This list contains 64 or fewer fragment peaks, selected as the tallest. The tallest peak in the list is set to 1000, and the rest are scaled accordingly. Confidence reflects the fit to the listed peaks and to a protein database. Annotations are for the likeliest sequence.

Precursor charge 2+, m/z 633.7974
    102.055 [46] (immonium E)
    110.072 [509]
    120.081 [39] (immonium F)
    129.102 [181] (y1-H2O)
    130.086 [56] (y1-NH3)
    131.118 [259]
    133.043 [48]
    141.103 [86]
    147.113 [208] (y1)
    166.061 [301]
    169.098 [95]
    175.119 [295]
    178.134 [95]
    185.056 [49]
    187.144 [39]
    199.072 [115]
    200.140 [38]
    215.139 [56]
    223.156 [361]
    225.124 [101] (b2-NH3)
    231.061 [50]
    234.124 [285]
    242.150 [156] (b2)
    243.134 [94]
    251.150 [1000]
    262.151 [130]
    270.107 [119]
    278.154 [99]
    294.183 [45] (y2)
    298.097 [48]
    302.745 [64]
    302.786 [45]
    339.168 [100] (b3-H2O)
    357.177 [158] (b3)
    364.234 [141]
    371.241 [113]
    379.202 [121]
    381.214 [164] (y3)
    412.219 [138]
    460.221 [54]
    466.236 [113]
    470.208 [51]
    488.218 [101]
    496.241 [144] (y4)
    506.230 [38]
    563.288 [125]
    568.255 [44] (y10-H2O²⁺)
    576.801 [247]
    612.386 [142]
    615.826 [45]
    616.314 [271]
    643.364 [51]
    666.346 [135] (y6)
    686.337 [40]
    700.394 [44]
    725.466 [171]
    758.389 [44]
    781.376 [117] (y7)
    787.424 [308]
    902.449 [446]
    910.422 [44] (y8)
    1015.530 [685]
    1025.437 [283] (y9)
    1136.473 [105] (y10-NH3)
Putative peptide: LQDEDGIDSFK (near certain)
Modifications: none | Molecular formula: C54H83N13O22 | Monoisotopic mass: 1265.5776 Da | Mass error: +2.1 ppm | Intensity explained: 21% | Cleavages seen: 8 of 10 | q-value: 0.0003 | From protein: RE74917p (tobi, Q9VBR6) | Protein positions: 394-404 | Taxon: Drosophila melanogaster | Stretches of unproven order: L1-Q2, G6-I7
Probable second peptide in the scan: LHLDSGHLFAR (2+), giving y1 175.12, b2 251.15, b3 364.23, y5 643.36, y6 700.39, y7 787.42, y8 902.45, y9 1015.53

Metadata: The sample was taken from Drosophila melanogaster. Digestion: trypsin. Acquisition details: instrument Q Exactive HF, fragmentation HCD.